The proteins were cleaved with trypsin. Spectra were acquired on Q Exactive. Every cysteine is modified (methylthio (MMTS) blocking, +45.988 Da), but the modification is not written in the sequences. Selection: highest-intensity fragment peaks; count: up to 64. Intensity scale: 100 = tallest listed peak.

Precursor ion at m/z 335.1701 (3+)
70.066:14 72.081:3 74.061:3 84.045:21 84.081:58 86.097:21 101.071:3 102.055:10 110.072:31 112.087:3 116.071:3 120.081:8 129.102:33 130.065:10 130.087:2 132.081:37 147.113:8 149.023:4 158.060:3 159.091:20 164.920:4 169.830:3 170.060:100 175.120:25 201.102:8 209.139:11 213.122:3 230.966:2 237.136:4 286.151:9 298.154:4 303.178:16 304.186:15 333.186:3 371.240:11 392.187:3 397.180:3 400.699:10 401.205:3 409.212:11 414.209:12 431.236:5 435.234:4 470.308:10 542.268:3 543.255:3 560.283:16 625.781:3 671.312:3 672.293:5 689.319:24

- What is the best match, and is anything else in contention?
  WKEEQQR 99%

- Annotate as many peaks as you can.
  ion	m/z
E-H2O immonium	84.045
K-NH3 immonium	84.081
Q immonium	101.071
E immonium	102.055
R-NH3 immonium	112.087
W immonium	159.091
y(1)	175.120
y(2)-NH3	286.151
b(2)-NH3	298.154
y(2)	303.178
y(6)-NH3++	400.699
y(6)++	409.212
y(3)-NH3	414.209
y(3)	431.236
y(4)-H2O	542.268
y(4)-NH3	543.255
y(4)	560.283
y(5)-H2O	671.312
y(5)-NH3	672.293
y(5)	689.319

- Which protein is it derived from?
  tRNA (carboxymethyluridine(34)-5-O)-methyltransferase (TRM9, P49957), residues 210 to 216.